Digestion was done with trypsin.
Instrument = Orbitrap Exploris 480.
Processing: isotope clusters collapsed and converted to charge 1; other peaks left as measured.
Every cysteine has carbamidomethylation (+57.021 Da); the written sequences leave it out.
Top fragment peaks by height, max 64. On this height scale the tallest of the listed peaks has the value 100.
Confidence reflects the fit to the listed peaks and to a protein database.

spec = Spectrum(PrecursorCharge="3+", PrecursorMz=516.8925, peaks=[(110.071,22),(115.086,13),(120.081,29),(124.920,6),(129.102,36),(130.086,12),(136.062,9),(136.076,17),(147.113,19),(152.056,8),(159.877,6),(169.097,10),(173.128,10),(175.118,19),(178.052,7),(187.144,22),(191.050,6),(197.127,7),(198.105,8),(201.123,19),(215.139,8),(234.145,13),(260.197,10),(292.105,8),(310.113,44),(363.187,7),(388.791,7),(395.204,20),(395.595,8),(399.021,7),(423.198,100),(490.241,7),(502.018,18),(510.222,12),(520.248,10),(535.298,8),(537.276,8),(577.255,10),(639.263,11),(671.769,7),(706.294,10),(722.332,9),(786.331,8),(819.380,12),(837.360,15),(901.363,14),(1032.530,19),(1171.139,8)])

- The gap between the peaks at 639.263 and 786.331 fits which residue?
  The distance between the peaks is 147.068, which fits the residue mass of phenylalanine (F), 147.068.

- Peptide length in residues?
  The peptide is 13 residues long.

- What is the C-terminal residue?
  K (lysine).

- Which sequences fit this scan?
  HGDIPQDFEM[Oxidation]ESK - very strong

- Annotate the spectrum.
  * 147.113 = y(1)
* 234.145 = y(2)
* 363.187 = y(3)
* 510.222 = y(4)
* 639.263 = y(5)
* 786.331 = y(6)
* 901.363 = y(7)
* 310.113 = b(3)
* 423.198 = b(4)
* 520.248 = b(5)
* 129.102 = y(1)-H2O
* 130.086 = y(1)-NH3
* 722.332 = y(6)-CH4SO
* 837.360 = y(7)-CH4SO
* 292.105 = b(3)-H2O
* 395.204 = a(4)
* 110.071 = imm(H)
* 120.081 = imm(F)